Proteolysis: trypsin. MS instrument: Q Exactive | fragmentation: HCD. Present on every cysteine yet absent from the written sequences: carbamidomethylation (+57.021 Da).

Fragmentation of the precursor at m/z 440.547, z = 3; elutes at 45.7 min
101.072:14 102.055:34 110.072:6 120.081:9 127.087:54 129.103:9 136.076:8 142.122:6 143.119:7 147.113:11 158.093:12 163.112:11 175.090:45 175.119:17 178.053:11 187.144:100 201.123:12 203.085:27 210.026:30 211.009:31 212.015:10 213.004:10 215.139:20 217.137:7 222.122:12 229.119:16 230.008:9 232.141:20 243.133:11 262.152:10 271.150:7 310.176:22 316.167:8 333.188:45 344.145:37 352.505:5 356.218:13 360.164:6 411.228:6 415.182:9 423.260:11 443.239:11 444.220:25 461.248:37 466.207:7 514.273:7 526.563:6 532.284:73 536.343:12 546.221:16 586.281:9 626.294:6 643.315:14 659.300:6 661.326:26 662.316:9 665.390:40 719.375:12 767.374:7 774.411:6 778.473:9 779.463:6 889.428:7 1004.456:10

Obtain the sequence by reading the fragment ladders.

The precursor's neutral mass is 1318.619 Da, given m/z 440.547 and charge 3+.

Reading the y ions from the C-terminus, with water plus a proton (19.018) as the start:
y1 175.119: +156.101 = R
y2 232.141: +57.022 = G
y3 333.188: +101.047 = T
y4 461.248: +128.060 = Q
y5 532.284: +71.036 = A
y6 661.326: +129.042 = E
y7 774.411: +113.085 = L/I
y8 889.428: +115.017 = D
y9 1004.456: +115.028 = D
From the final y ion to the whole peptide (MH+): 315.17 = residues not identified by this step

Here is the b series, read from the N-terminus and starting from a proton (1.007):
b2 203.085: +202.078 = a gap, perhaps A + M, or D + S, or T + T
b3 316.167: +113.082 = L/I
b5 546.221: +230.054 = tentatively D + D
b6 659.300: +113.079 = L/I

Reading, N- to C-terminus: [202.078]LDDLEAQTGR (unresolved stretches are given as masses). Read L as L or I.

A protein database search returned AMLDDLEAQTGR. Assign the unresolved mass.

AM weighs 202.078, for the gap of 202.078.
Whole peptide: calculated 1318.619 Da, measured 1318.619.

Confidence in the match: 0.99
Peak labels: [(532.284, "y5+"), (333.188, "y3+"), (175.090, "a2+"), (344.145, "internal LDD"), (461.248, "y4+"), (102.055, "imm(E)"), (203.085, "b2+"), (661.326, "y6+"), (444.220, "y4-NH3+"), (232.141, "y2+"), (175.119, "y1+"), (546.221, "b5+"), (643.315, "y6-H2O+"), (101.072, "imm(Q)"), (222.122, "y4-H2O++"), (158.093, "y1-NH3+"), (443.239, "y4-H2O+"), (1004.456, "y9+"), (316.167, "b3+"), (514.273, "y5-H2O+"), (889.428, "y8+"), (774.411, "y7+"), (659.300, "b6+")]
Apparently also in the isolation window: TLELLYK, 2+, precursor 440.26. Ions: y1+ 147.113, b2+ 215.139, y2+ 310.176, y3+ 423.260, y4+ 536.343, y5+ 665.390, y6+ 778.473